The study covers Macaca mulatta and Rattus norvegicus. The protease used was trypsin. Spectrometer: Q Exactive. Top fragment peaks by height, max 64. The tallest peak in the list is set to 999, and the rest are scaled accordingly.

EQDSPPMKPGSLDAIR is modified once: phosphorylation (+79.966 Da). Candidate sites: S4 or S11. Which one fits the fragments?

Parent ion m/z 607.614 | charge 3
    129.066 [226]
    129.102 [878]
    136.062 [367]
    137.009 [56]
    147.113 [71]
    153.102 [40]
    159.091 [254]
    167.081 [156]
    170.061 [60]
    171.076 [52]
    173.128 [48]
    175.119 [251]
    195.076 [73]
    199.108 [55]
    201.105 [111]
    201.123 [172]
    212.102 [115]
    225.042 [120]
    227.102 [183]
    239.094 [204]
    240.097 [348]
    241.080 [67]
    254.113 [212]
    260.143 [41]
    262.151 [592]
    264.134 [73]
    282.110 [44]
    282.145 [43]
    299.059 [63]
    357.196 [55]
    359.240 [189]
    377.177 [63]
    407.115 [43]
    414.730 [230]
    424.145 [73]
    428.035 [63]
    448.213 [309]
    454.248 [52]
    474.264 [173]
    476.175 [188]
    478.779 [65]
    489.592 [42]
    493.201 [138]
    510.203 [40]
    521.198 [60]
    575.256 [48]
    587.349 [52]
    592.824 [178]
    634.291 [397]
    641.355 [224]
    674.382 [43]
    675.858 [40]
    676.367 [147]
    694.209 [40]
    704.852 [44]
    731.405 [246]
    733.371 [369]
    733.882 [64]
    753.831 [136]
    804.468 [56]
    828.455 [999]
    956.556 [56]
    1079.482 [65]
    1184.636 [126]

Supporting ion data: y8 2+ at 414.730, y7 at 731.405 and y8 at 828.455. Fit: S4, not S11. It sits on S4: EQDS(ph)PPMKPGSLDAIR.

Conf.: almost certain
Peak annotations: 175.119 y1, 240.097 b2-H2O, 241.080 b2-NH3, 357.196 y7-H2O 2+, 359.240 y3, 414.730 y8 2+, 454.248 int. PPMK, 474.264 y4, 478.779 y9 2+, 587.349 y5, 592.824 y11 2+, 641.355 y12 2+, 674.382 y6, 675.858 y13-H3PO4 2+, 731.405 y7, 733.371 y14-H3PO4 2+, 828.455 y8, 956.556 y9, 1184.636 y11